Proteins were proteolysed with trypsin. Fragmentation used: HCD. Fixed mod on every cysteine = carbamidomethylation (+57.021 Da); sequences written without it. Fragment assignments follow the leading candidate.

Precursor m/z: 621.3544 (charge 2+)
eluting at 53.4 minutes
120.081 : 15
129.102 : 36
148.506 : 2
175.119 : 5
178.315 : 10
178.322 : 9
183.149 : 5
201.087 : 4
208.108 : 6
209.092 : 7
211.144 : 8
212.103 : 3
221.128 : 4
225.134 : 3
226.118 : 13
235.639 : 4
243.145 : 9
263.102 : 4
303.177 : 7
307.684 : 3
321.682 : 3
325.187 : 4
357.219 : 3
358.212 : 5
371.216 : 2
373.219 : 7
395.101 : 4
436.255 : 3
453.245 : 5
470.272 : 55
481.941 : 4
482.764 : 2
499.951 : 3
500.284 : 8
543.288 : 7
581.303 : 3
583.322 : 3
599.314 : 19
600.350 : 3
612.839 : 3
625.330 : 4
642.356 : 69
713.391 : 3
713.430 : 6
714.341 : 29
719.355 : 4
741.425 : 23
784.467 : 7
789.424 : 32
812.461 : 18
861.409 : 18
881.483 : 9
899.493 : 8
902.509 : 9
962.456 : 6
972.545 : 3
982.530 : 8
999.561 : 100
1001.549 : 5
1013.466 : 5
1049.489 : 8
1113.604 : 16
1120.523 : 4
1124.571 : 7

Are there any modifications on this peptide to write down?
The answer is no.

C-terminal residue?
Arginine, symbol R.

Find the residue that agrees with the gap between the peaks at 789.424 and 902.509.
Peak-to-peak difference 113.085; matches leucine or isoleucine (L/I), residue mass 113.084.

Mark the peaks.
[(175.119, "y1"), (303.177, "y2"), (642.356, "y5"), (321.682, "y5++"), (789.424, "y6"), (902.509, "y7"), (999.561, "y8"), (500.284, "y8++"), (1113.604, "y9"), (243.145, "b2"), (600.350, "b5"), (470.272, "b8++"), (625.330, "y5-NH3"), (982.530, "y8-NH3"), (225.134, "b2-H2O"), (226.118, "b2-NH3"), (436.255, "b4-NH3"), (583.322, "b5-NH3"), (612.839, "precursor-NH3++"), (183.149, "PL-CO internal"), (211.144, "PL internal"), (212.103, "NP internal"), (325.187, "NPL internal"), (358.212, "PLF internal"), (120.081, "imm(F)")]

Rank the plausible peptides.
KNPLFPLEQR
How sure: confident

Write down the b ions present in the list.
b2, b5 and b8.

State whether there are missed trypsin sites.
Cleavage did not occur after K1; the total is 1.

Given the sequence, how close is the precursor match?
Using the theoretical m/z of 621.3537, one obtains an error of +1.2 ppm.